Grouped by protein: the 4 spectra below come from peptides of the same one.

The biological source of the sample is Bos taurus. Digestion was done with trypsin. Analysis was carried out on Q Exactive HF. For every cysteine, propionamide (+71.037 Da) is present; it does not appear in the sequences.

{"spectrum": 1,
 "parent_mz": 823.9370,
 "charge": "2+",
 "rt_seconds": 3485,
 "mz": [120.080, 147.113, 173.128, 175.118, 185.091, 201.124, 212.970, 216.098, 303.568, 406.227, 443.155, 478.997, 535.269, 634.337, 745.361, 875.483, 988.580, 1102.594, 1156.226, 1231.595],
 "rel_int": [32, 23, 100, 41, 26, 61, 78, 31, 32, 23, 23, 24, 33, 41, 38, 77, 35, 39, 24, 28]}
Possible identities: {"TVNTENLLQVETTGK": "99%"}
Peak annotations:
147.113,y1
173.128,a2
201.124,b2
216.098,int NT
406.227,y4
535.269,y5
634.337,y6
745.361,y7-17
875.483,y8
988.580,y9
1102.594,y10

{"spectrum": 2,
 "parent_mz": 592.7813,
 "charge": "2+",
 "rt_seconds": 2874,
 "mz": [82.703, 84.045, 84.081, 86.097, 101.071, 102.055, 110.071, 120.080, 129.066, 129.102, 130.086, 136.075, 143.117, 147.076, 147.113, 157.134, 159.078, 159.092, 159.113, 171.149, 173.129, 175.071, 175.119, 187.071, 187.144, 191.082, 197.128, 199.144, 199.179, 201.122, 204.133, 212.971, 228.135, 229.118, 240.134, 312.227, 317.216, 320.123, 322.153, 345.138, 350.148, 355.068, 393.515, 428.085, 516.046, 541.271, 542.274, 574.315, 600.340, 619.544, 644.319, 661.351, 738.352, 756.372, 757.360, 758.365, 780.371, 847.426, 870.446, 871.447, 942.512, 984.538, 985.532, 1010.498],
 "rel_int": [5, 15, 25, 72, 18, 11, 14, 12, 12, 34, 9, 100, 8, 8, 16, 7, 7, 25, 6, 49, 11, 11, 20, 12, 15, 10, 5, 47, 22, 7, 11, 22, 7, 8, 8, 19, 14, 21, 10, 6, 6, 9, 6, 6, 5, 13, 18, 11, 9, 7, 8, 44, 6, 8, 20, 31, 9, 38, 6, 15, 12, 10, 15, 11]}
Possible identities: {"SSYWSEQLGK": "99%"}
Peak annotations:
84.045,E-18 immonium
84.081,K-17 immonium
86.097,L/I immonium
101.071,Q immonium
102.055,E immonium
129.102,y1-18
130.086,y1-17
136.075,Y immonium
147.076,a2
147.113,y1
159.092,W immonium
175.071,b2
204.133,y2
317.216,y3
320.123,b3-18
345.138,int SEQ
574.315,y5
644.319,y6-17
661.351,y6
847.426,y7
1010.498,y8

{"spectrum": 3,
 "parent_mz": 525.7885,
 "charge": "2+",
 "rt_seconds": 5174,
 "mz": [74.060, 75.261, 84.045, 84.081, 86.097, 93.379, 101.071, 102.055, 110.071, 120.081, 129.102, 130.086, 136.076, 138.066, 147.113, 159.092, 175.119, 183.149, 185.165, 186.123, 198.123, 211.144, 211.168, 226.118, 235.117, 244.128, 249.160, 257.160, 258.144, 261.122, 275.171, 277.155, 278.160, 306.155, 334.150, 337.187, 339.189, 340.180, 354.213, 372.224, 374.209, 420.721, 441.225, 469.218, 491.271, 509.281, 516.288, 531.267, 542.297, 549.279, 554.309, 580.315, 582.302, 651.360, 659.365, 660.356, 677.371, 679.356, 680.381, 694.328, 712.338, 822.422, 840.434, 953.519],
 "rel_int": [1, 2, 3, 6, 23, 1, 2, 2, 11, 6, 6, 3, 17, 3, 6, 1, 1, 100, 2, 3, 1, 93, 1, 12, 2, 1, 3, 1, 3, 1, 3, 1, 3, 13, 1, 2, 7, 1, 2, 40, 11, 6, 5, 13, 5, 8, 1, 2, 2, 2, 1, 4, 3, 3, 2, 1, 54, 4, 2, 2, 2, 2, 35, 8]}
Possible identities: {"PLYPAHPQK": "99%"}
Peak annotations:
84.045,Q-17 immonium
84.081,K-17 immonium
86.097,L/I immonium
101.071,Q immonium
110.071,H immonium
129.102,y1-18
130.086,y1-17
136.076,Y immonium
147.113,y1
183.149,a2
198.123,int PQ-28
211.144,b2
226.118,int PQ
235.117,int HP
249.160,int LY-28
257.160,y2-18
258.144,y2-17
261.122,int YP
275.171,y2
277.155,int LY
306.155,int PAH
339.189,y6^2
340.180,b6^2
354.213,y3-18
372.224,y3
374.209,b3
420.721,y7^2
469.218,int YPAH
491.271,y4-18
509.281,y4
531.267,int PAHPQ
542.297,b5
580.315,y5
651.360,a6
677.371,y6
679.356,b6
840.434,y7
953.519,y8

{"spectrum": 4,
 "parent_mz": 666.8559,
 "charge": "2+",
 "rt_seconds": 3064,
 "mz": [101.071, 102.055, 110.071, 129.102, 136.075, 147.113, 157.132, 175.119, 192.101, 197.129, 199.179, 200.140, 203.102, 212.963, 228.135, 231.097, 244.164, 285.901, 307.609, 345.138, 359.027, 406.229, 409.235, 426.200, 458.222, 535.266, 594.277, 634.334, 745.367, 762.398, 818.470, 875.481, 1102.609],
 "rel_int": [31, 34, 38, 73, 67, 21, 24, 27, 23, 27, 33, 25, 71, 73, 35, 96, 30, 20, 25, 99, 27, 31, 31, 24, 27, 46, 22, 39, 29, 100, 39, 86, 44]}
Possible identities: {"TENLLQVETTGK": "99%"}
Peak annotations:
101.071,Q immonium
102.055,E immonium
129.102,y1-18
147.113,y1
200.140,int NL-28
203.102,a2
228.135,int NL
231.097,b2
345.138,b3
406.229,y4
458.222,b4
535.266,y5
634.334,y6
745.367,y7-17
762.398,y7
875.481,y8
1102.609,y10

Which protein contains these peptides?
Phenazine biosynthesis-like domain-containing protein (PBLD, Q2HJF4).

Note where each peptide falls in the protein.
PLYPAHPQK (124-132), TVNTENLLQVETTGK (178-192), TENLLQVETTGK (181-192), SSYWSEQLGK (238-247).

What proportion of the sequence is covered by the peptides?
34 of 288 residues covered (12%).